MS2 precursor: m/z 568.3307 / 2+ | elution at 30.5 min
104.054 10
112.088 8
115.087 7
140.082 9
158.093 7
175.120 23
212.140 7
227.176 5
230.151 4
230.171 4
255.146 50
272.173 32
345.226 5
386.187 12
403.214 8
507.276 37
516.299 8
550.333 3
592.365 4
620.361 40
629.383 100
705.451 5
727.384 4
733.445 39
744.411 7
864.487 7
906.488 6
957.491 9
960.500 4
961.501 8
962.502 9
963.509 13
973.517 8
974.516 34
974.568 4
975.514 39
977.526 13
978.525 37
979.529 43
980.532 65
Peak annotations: 629.383 = y5+, 255.146 = y2-NH3+, 620.361 = b3+, 733.445 = b4+, 507.276 = b2+, 272.173 = y2+, 175.120 = y1+, 386.187 = y3-NH3+, 104.054 = immonium M, 112.088 = immonium R-NH3, 516.299 = y4+, 403.214 = y3+, 158.093 = y1-NH3+, 864.487 = b5+, 744.411 = y6+, 705.451 = a4+, 227.176 = int(LL), 727.384 = y6-NH3+, 592.365 = a3+
Proposed peptide: [+304.2071]-SDLLMPR (very high)
Theoretical neutral mass: 1134.6392 Da | Precursor mass error: +6.8 ppm | Bond coverage: 6 of 6 | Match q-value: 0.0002 | Protein: Alcohol dehydrogenase 1 (Adh1, P00329) | Taxon: Mus musculus | Observed mass: 1134.647 Da | Residues the ladder does not order: none

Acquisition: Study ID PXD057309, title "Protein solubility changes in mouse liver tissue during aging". The sample derives from Mus musculus. Sample details: run type: fraction series; material: liver; fraction: 40. Protease used: trypsin. Fragment spectra were generated by HCD and measured on Orbitrap Exploris 480.